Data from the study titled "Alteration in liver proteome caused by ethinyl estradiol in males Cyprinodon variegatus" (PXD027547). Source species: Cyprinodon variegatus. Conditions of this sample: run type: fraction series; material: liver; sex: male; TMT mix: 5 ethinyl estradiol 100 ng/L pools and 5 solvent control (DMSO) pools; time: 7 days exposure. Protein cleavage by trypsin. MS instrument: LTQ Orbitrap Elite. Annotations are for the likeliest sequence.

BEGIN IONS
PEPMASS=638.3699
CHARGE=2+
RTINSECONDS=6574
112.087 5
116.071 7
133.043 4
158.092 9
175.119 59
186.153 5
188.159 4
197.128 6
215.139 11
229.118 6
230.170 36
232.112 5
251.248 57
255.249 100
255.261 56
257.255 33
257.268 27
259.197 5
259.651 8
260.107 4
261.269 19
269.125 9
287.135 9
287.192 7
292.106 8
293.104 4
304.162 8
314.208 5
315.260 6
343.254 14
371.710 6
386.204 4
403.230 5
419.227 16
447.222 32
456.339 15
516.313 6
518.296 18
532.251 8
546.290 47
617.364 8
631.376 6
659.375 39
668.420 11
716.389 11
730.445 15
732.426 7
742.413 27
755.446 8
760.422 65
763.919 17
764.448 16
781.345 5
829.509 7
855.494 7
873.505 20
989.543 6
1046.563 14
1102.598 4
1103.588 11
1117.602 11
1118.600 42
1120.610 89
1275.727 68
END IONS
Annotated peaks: y1 (175.12); y2 (304.16); y3 (403.23); y4 (516.31); y5 (617.36); y6 (730.45); y7 (829.51); y8 (989.54); b1 (287.19); b2 (447.22); b3 (546.29); b4 (659.38); b5 (760.42); b6 (873.51); y1-NH3 (158.09); y2-NH3 (287.14); y3-NH3 (386.20); b5-H2O (742.41); b6-H2O (855.49); a1 (259.20); a2 (419.23); a3 (518.30); a4 (631.38); a5 (732.43); precursor (1275.73); internal-VLT (314.21); immonium R-NH3 (112.09); immonium C(cam) (133.04); whole tag (230.17)
Best candidate: (+229.16)-GC(+57.02)VLTLVER - 99%
Mods: a TMT 6/10/11-plex tag on the N-terminus and carbamidomethylation on C2 | Precursor mass error: +2.6 ppm | Intensity explained: 46% | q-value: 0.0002 | Organism: Cyprinodon variegatus | Neutral mass: 1274.725 Da